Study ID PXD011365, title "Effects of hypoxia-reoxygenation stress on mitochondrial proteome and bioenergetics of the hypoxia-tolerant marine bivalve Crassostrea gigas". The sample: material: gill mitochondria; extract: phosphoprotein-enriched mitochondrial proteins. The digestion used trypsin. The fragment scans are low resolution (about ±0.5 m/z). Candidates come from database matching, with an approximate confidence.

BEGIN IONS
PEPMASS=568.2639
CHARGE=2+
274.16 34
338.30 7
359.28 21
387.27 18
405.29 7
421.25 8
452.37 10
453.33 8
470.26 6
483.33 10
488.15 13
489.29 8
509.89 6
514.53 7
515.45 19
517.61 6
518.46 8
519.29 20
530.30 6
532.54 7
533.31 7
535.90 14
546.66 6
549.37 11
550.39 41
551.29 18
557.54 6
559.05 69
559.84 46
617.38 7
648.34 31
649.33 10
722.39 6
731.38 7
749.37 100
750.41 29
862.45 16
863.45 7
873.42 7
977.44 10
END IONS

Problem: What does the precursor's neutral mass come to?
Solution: Neutral mass = 2 × (m/z − 1.00728) = 1134.513 Da.

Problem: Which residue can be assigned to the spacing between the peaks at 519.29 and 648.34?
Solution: Peak-to-peak difference 129.05; matches glutamate (E), residue mass 129.04.

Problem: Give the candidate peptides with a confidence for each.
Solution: TGDITENTER, almost certain

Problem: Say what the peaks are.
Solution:
mz,ion
405.29,y3
519.29,y4
648.34,y5
749.37,y6
862.45,y7
977.44,y8
274.16,b3
488.15,b5
617.38,b6
470.26,b5-H2O
359.28,a4
387.27,b4 or y3-H2O
559.05,precursor-H2O^2
649.33,y5+i
750.41,y6+i
863.45,y7+i